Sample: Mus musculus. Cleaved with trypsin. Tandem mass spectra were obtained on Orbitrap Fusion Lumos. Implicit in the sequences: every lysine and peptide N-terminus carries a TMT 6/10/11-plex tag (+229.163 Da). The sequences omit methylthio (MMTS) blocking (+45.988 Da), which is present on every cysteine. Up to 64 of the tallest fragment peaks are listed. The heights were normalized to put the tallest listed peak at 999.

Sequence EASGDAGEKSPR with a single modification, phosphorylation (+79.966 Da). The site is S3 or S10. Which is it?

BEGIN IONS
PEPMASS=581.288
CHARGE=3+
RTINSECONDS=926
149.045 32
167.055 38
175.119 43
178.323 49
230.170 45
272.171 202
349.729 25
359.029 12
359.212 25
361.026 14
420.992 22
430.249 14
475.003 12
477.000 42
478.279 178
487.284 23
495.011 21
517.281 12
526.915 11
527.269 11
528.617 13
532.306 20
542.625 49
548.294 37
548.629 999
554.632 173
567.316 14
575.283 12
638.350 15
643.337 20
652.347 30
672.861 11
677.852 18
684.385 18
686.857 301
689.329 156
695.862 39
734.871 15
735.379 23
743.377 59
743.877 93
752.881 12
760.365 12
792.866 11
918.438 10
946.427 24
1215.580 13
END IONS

Take b9^2+ at 652.347, b5 at 689.329 and b8 at 946.427: this evidence fits S10 and not S3. The site is S10, and the peptide is written EASGDAGEKS[Phospho]PR.

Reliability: 99%
Matched peaks:
  175.119 y1
  230.170 tag ion
  272.171 y2
  349.729 y4-H3PO4^2+
  359.212 b1
  430.249 b2
  478.279 y7-H3PO4^2+
  517.281 b3
  527.269 y7^2+
  548.629 prec-H3PO4^3+
  575.283 prec-H2O^3+
  643.337 b9-H2O^2+
  652.347 b9^2+
  686.857 b10-H3PO4^2+
  689.329 b5
  735.379 b11-H3PO4^2+
  760.365 b6
  918.438 a8
  946.427 b8